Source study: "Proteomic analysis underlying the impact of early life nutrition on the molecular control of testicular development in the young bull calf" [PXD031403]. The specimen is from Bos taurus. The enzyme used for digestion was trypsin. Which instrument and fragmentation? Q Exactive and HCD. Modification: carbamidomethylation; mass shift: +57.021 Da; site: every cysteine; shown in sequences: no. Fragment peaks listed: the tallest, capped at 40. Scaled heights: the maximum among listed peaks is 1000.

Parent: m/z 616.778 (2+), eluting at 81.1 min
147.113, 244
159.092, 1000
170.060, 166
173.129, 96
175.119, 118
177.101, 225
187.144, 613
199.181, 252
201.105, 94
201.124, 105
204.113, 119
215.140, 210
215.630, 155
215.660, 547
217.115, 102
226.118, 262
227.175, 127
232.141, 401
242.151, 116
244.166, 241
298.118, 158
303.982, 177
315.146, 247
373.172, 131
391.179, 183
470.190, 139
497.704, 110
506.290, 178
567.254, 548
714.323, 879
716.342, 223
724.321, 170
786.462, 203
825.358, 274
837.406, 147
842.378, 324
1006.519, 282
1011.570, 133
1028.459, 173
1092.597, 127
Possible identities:
1) GFWQFGYDGR, probability 0.99
Formula: C59H73N15O15; Share of listed intensity explained: 45%; Measured neutral mass: 1231.541 Da; Residues whose order the peaks leave open: G1-F2, G6-D8
Fragment annotation: 159.092: imm W, 175.119: y1, 177.101: a2, 232.141: y2, 315.146: internal-WQ, 373.172: b3-H2O, 391.179: b3, 567.254: y5, 714.323: y6, 825.358: y7-NH3, 842.378: y7, 1028.459: y8